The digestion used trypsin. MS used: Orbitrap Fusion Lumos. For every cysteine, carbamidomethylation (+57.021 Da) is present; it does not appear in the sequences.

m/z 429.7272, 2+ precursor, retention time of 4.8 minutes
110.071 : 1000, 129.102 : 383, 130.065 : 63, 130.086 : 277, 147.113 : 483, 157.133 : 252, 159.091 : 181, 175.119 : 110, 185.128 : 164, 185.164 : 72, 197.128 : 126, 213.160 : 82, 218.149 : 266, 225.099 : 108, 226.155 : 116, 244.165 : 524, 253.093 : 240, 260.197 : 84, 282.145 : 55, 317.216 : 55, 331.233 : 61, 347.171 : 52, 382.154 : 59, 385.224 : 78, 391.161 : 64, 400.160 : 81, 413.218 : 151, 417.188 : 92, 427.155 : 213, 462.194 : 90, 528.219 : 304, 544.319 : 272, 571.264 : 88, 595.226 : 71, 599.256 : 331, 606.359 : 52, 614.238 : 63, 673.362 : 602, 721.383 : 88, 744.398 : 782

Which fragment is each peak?
y_1: 147.113
y_2: 260.197
y_3: 331.233
y_5: 606.359
y_6: 721.383
b_2: 253.093
b_3: 400.160
b_4: 528.219
b_5: 599.256
y_1-H2O: 129.102
y_1-NH3: 130.086
b_3-H2O: 382.154
a_2: 225.099
a_5: 571.264
int FQA: 347.171
int DFQ: 391.161
int DFQA: 462.194
immonium H: 110.071

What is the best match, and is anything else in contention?
HDFQALK
ID confidence: very strong, 99%
Not ruled out: none

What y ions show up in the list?
y1, y2, y3, y5 and y6.

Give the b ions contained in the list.
b2, b3, b4 and b5.

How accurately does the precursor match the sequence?
theoretical_mz=429.7271; error=+0.3 ppm.

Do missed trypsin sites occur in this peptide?
The peptide contains none.